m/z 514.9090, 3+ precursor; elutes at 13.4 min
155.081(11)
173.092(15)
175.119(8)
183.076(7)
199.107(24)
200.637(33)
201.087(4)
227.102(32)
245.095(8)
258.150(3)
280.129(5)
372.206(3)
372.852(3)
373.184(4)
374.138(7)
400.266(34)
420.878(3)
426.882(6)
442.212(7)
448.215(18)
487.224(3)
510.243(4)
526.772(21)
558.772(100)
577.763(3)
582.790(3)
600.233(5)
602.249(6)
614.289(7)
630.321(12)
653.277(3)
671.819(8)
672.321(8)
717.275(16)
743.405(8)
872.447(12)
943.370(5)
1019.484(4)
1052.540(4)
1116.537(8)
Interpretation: EAPEPM[+15.9949]ELDDPKR
Est. probability: 99%
Runners-up: n/a
PTMs: oxidation on M6
Chemical formula: C64H103N17O25S
Error: +1.3 ppm
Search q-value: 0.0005
Precursor neutral mass: 1541.705 Da
Matched peaks: a2 = 173.092, y1 = 175.119, b2-H2O = 183.076, internal-PE-CO = 199.107, y3²⁺ = 200.637, b2 = 201.087, internal-PE = 227.102, internal-PM[+15.9949] = 245.095, y4²⁺ = 258.150, b3-H2O = 280.129, y6²⁺ = 372.206, internal-EPM[+15.9949] = 374.138, y3 = 400.266, y11³⁺ = 448.215, internal-PM[+15.9949]EL = 487.224, y8²⁺ = 510.243, y9-CH4SO²⁺ = 526.772, y9²⁺ = 558.772, internal-PEPM[+15.9949]E = 600.233, internal-PM[+15.9949]ELD = 602.249, y10-H2O²⁺ = 614.289, y5 = 630.321, y11²⁺ = 671.819, y11²⁺ 13C = 672.321, internal-PM[+15.9949]ELDD = 717.275, y6 = 743.405, y7 = 872.447, y8 = 1019.484, y9-CH4SO = 1052.540, y9 = 1116.537

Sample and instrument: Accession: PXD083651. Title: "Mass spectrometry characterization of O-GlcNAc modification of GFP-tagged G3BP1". The study covers Homo sapiens and Rattus norvegicus. Sample details: strain: H9c2; material: cardiomyoblast cells, GFP-Trap eluate gel band; genotype: overexpression of human EGFP-G3BP1 (adenovirus); dose: MOI 50; time: 24 h after transduction; medium: DMEM with 10% fetal bovine serum; extract: GFP-Trap pull-down, in-gel trypsin digest; fraction: gel bands a-b (~79 kDa doublet). Cleavage enzyme: trypsin. MS instrument: Orbitrap Fusion Lumos | fragmentation: HCD.